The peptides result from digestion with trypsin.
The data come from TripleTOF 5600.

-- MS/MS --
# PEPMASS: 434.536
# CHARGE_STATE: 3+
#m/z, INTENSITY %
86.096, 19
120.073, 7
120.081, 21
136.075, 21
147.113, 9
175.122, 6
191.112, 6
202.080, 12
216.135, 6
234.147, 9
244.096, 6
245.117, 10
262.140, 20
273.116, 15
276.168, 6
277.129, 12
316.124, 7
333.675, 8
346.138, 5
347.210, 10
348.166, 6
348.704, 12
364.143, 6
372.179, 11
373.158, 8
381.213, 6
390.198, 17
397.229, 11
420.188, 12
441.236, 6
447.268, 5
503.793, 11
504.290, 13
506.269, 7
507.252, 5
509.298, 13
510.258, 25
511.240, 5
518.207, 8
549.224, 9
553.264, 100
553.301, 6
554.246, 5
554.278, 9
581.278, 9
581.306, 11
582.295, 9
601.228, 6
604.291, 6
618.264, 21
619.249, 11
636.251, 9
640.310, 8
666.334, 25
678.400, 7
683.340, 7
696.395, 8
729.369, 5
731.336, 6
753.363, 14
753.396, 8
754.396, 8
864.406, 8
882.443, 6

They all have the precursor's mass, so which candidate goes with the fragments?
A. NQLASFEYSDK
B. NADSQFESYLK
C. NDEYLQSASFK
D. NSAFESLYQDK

Option: D; peptide: NSAFESLYQDK. Matched fragment ions of the b and y series: 2 for A, 1 for B, 3 for C and 13 for D.

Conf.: high, 99%
Labelled peaks: 553.26 is y4 | 666.33 is y5 | 120.08 is immonium F | 136.08 is immonium Y | 618.26 is b6-H2O | 262.14 is y2 | 86.10 is immonium L/I | 390.20 is y3 | 273.12 is b3 | 753.36 is y6 | 277.13 is y4²⁺ | 202.08 is b2 | 420.19 is b4 | 372.18 is y3-H2O | 245.12 is y2-NH3 | 549.22 is b5 | 636.25 is b6 | 147.11 is y1 | 864.41 is y7-H2O | 333.68 is y5²⁺ | 731.34 is b7-H2O